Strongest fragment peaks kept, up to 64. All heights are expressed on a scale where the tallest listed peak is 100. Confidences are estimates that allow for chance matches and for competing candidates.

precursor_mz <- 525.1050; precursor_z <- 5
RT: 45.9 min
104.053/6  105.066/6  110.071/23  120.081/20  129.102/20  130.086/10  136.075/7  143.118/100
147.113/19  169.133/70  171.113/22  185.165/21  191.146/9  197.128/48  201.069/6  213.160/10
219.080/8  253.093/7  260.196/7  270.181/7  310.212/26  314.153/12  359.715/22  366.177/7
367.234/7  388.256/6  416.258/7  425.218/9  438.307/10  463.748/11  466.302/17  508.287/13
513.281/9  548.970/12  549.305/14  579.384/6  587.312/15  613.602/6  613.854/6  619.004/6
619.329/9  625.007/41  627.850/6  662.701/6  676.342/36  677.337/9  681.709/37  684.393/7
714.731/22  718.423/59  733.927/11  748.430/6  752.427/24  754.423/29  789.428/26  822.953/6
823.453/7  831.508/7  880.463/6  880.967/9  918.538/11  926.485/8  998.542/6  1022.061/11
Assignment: GIPVLVGLLDHPKKEVHLGAC(cam)GALK (near certain, 99%)
Mods: carbamidomethylation on C21
Elemental formula: C119H201N33O31S
Calculated monoisotopic mass: 2620.4887 Da
Mass error: -0.0 ppm
Explained intensity: 73%
Cleavages seen: 16 of 24
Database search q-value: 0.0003
Species: Homo sapiens
Stretches of unproven order: G1-I2, P3-V4, P12-E15, G19-C21, G22-A23
Peaks accounted for: 110.071 (imm(H)); 129.102 (y(1)-H2O); 130.086 (y(1)-NH3); 143.118 (a(2)); 147.113 (y(1)); 169.133 (int. PV-CO); 171.113 (b(2)); 185.165 (int. VL-CO); 197.128 (int. PV); 213.160 (int. VL); 253.093 (int. DH); 260.196 (y(2)); 270.181 (int. LVG); 310.212 (int. IPV); 366.177 (int. LDH); 367.234 (b(4)); 388.256 (y(4)); 463.748 (y(9)(2+)); 466.302 (int. PVLVG); 513.281 (y(10)(2+)); 548.970 (y(15)(3+)); 549.305 (y(15)(3+) 13C); 579.384 (b(6)); 587.312 (y(16)(3+)); 625.007 (y(17)(3+)); 662.701 (y(18)(3+)); 676.342 (y(7)); 681.709 (y(19)(3+)); 714.731 (y(20)(3+)); 752.427 (y(21)(3+)); 754.423 (y(14)(2+)); 789.428 (y(8)); 822.953 (y(15)(2+)); 823.453 (y(15)(2+) 13C); 880.463 (y(16)(2+)); 880.967 (y(16)(2+) 13C); 926.485 (y(9)); 1022.061 (y(19)(2+))

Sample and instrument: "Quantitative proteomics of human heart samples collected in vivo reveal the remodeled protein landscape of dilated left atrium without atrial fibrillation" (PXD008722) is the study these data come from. Sample from Homo sapiens. Sample conditions: material: right atrium biopsy; clinical group: mitral valve regurgitation; fraction: 6. Digestion protease: trypsin. Acquisition details: instrument Q Exactive, fragmentation HCD.